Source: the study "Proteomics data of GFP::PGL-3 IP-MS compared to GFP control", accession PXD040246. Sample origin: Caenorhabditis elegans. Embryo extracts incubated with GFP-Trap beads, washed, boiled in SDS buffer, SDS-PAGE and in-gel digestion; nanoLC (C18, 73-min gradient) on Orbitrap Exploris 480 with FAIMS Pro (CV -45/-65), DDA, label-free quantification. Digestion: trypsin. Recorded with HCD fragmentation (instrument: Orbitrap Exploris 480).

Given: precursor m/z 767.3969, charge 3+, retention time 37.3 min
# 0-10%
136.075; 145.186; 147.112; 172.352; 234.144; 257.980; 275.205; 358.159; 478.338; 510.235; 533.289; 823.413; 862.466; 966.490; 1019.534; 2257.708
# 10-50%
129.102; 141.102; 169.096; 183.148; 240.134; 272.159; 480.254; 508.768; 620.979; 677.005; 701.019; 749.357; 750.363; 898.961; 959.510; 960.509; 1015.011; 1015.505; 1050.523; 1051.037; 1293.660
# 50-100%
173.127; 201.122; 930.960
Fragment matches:
147.112: y1
275.205: y2
533.289: y4
749.357: y6
959.510: y8
480.254: y8(2+)
508.768: y9(2+)
930.960: y17(2+)
966.490: y18(2+)
1015.011: y19(2+)
677.005: y19(3+)
1050.523: y20(2+)
201.122: b2
272.159: b3
129.102: y1-18
898.961: y17-64(2+)
173.127: a2
141.102: int AP-28
169.096: int AP
240.134: int APA
510.235: int PAPPM(ox)
960.509: y8 iso1
1015.505: y19(2+) iso1
First choice: SIAPAPPM(ox)LTSTTGPITDEEKK (near certain, 99%)
PTMs: oxidation on M8 | Matched intensity: 77% | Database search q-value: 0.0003 | Protein match: Kinesin heavy chain (unc-116, P34540) | Location: 408-429 | Protein's organism: Caenorhabditis elegans | Stretches of unproven order: S1-I2, P6-T13, P15-I16, T17-D18